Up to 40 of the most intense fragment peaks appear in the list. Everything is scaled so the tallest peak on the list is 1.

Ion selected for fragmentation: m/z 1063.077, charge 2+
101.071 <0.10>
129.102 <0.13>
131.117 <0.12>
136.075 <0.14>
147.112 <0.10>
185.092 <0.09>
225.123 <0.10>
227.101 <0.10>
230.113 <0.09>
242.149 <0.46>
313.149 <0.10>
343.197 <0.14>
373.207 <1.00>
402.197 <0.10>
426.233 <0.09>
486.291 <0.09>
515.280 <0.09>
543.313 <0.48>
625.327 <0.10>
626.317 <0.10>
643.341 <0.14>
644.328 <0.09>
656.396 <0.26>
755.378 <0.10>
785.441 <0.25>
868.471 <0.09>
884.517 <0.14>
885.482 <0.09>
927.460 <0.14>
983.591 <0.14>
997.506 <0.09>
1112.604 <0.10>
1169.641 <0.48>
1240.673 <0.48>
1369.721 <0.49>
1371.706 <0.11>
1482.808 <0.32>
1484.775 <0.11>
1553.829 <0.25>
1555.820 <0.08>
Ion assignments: 373.207 = y3, 1369.721 = y13, 1240.673 = y12, 1169.641 = y11, 543.313 = y5, 242.149 = b2, 1482.808 = y14, 656.396 = y6, 1553.829 = y15, 785.441 = y7, 643.341 = b6, 884.517 = y8, 343.197 = b3, 129.102 = y1-H2O, 101.071 = imm. Q, 402.197 = TTQA internal, 225.123 = b2-NH3, 625.327 = b6-H2O, 147.112 = y1, 227.101 = PE internal, 626.317 = b6-NH3, 1112.604 = y10, 426.233 = b4-H2O, 230.113 = QT internal, 486.291 = y4
Best match: LQTTQALEAGEVVEIGLPEK
Confidence: 99%
Modified residues: none
Elemental formula: C93H157N23O33
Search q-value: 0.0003
Precursor neutral mass: 2124.139 Da
Stretches of unproven order: L1-Q2, T4-Q5, E11-V12, P18-E19

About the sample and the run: The biological source of the sample is Vibrio cholerae O1 biovar El Tor str. N16961. Conditions of this sample: material: cell lysate immunoprecipitate; genotype: wild type with empty vector control; treatment: anti-FLAG pull-down; medium: LB; time: mid-log phase. The peptides result from digestion with trypsin. MS/MS on Q Exactive Plus, fragmentation by HCD.